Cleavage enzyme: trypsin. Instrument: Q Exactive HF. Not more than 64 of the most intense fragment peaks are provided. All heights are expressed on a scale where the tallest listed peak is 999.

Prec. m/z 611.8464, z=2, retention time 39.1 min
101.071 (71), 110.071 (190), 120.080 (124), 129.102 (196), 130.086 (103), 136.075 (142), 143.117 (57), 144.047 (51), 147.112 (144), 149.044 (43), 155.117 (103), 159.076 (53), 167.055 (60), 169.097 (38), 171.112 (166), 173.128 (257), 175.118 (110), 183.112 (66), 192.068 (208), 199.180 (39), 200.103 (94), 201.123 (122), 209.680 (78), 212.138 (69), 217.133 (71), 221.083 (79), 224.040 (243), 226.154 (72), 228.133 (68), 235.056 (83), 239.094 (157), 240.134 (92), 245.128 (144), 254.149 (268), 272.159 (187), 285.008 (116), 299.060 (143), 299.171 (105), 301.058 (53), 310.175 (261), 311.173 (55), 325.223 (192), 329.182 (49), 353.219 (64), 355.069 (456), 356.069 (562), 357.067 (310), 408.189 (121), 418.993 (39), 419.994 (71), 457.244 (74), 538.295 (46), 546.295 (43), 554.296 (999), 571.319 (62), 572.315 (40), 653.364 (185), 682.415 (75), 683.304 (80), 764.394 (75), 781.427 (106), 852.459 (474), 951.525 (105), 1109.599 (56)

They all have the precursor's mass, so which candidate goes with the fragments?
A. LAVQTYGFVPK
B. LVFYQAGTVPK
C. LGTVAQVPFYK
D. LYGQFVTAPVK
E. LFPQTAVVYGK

It is C, LGTVAQVPFYK.

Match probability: 0.99
Ions assigned: 101.071 -> imm. Q | 120.080 -> imm. F | 129.102 -> y1-H2O | 130.086 -> y1-NH3 | 136.075 -> imm. Y | 143.117 -> a2 | 147.112 -> y1 | 159.076 -> int(GT) | 171.112 -> b2 | 173.128 -> int(TV-CO) | 183.112 -> int(TV-H2O) | 200.103 -> int(AQ) | 201.123 -> int(TV) | 217.133 -> int(PF-CO) | 228.133 -> int(QV) | 245.128 -> int(PF) | 254.149 -> b3-H2O | 272.159 -> b3 | 299.171 -> int(VAQ) | 310.175 -> y2 | 329.182 -> int(GTVA) | 353.219 -> b4-H2O | 408.189 -> int(PFY) | 457.244 -> y3 | 546.295 -> y10-H2O^2+ | 554.296 -> y4 | 653.364 -> y5 | 764.394 -> y6-NH3 | 781.427 -> y6 | 852.459 -> y7 | 951.525 -> y8 | 1109.599 -> y10